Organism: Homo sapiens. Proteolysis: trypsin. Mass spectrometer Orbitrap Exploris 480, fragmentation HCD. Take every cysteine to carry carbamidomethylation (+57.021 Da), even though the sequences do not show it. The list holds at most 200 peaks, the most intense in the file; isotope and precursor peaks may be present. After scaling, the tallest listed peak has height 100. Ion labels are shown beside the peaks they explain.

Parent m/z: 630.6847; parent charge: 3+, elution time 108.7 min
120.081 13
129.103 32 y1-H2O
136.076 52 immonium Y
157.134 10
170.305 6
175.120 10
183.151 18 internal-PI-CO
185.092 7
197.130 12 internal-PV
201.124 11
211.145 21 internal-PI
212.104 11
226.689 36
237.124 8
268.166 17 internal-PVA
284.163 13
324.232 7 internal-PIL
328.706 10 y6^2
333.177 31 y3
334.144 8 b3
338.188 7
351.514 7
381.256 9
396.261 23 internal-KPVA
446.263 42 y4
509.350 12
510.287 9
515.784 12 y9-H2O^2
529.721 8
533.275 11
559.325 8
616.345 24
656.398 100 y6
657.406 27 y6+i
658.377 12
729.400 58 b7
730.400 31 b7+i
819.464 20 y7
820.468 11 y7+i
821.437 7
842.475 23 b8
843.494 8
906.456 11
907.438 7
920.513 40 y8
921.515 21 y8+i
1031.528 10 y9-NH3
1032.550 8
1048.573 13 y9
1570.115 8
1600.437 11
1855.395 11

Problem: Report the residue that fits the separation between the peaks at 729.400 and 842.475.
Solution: The interval measures 113.075 and matches leucine or isoleucine (L/I), residue mass 113.084.

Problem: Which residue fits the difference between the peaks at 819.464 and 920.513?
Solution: The peaks are 101.049 apart, matching threonine (T) with residue mass 101.048.

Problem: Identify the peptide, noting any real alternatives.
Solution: (ac)-AGYKPVAIQTYPILGEK [almost certain]

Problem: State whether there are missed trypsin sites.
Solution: Zero missed sites.

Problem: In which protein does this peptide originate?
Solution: U3 small nucleolar RNA-associated protein 15 homolog (UTP15, Q8TED0), residues 2 to 18.